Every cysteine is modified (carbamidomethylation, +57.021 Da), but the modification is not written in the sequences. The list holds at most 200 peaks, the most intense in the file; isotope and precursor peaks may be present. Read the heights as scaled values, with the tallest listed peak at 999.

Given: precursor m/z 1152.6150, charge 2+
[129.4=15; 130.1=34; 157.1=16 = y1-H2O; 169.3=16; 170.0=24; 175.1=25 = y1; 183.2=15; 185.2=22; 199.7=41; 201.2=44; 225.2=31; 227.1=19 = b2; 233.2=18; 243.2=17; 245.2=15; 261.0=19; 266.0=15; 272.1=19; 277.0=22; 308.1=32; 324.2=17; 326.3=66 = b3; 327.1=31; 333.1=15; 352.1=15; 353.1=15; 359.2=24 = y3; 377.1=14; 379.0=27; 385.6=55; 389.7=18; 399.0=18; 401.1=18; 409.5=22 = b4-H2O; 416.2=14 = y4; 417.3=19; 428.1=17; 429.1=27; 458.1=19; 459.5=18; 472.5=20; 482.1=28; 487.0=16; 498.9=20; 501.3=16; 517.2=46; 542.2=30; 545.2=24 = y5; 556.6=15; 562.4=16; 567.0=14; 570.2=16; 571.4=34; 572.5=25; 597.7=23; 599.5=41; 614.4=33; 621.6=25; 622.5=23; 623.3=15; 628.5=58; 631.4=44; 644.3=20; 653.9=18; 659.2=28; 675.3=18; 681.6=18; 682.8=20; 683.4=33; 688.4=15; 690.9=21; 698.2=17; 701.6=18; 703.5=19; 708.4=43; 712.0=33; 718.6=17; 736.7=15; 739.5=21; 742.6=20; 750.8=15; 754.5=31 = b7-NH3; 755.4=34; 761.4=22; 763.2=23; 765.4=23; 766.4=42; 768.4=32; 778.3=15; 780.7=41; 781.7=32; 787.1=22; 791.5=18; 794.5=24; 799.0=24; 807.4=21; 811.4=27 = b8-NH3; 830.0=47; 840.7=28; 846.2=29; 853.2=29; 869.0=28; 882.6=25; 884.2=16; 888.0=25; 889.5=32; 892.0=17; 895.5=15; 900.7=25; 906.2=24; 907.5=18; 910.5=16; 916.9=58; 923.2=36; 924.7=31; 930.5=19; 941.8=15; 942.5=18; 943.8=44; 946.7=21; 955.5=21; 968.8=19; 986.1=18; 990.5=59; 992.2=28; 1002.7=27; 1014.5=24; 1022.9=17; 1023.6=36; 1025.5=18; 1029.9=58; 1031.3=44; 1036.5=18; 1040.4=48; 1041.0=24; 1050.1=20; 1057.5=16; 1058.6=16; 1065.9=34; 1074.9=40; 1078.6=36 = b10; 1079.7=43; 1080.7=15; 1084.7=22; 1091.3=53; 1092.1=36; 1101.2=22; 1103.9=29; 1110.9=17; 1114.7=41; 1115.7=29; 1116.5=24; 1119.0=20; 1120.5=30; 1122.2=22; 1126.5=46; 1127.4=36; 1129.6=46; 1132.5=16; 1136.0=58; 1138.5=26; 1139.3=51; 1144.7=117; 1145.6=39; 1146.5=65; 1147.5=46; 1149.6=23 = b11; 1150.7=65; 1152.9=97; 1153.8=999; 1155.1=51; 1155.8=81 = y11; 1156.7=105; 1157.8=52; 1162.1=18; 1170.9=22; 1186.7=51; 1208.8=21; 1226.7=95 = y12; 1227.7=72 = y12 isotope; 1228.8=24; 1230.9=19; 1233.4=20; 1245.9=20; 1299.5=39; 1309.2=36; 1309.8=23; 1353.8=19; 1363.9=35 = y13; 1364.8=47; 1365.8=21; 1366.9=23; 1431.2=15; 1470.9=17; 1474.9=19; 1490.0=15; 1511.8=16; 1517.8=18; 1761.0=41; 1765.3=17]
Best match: ILVTNDDGIHAPGLETLEGIAR
How sure: 90%
Competing matches: -
Modifications: none
Molecular formula: C100H166N28O34
Theoretical neutral mass: 2303.2121 Da
Precursor mass error: +1.4 ppm
Backbone bonds with an ion: 9 of 21
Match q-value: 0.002
Protein: 5'-nucleotidase SurE (surE, A9VY48)
Species: Methylorubrum extorquens
Precursor neutral mass: 2303.215 Da
Residues the ladder does not order: T4-I9, P12-L17, I20-A21

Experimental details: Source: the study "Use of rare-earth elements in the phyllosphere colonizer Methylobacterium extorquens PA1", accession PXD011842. The sample originates from Methylorubrum extorquens PA1. Conditions of this sample: strain: PA1; material: bacterial cells. The protease here was trypsin. Instrument: Orbitrap Fusion; fragmentation: HCD. Fragment masses are of low resolution, good to about 0.5 m/z.